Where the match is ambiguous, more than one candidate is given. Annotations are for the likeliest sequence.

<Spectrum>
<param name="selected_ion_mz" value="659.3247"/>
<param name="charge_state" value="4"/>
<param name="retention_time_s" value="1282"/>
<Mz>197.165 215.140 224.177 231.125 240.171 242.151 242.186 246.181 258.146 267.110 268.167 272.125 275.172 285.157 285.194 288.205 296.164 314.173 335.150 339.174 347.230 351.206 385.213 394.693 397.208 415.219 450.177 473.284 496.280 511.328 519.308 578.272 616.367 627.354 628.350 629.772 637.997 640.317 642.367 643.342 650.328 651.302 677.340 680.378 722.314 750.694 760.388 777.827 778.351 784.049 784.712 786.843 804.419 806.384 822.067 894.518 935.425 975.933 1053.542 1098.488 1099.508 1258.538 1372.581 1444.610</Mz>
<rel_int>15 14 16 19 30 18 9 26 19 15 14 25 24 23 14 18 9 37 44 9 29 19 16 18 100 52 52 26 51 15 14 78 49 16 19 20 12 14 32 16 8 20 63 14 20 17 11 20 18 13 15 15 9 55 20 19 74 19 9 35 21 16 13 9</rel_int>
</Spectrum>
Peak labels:
335.150 y2
450.177 y3
578.272 y4
677.340 y5
339.174 y5^2
806.384 y6
935.425 y7
1098.488 y8
1258.538 y9
629.772 y9^2
1372.581 y10
722.314 y11^2
975.933 y15^2
784.049 y19^3
285.194 b2
394.693 y6-H2O^2
777.827 y12-NH3^2
268.167 b2-NH3
680.378 b12-NH3^2
760.388 b13-NH3^2
Hits:
- [+43.0058]-KLTGIKHELQANC[+57.0215]YEEVKDRC[+57.0215] - near certain, 99%
Modifications: carbamylation on the N-terminus, carbamidomethylation on C13 and carbamidomethylation on C21 | Precursor mass error: +0.3 ppm | Share of listed intensity explained: 38% | Bond coverage: 12 of 20 | Protein match: Cofilin-1 (CFL1, P23528) | Taxon: Homo sapiens | Precursor neutral mass: 2633.270 Da | Residues whose order the peaks leave open: K1-L2, T3-K6, H7-Q10, R20-C21

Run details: organism=Homo sapiens. Conditions of this sample: material: lung tissue; clinical group: lung squamous cell carcinoma tumor; method: label-free LC-MS/MS, Q Exactive, basic reversed-phase fractionation; fraction: bRPLC fraction 03. Precursors were fragmented using HCD.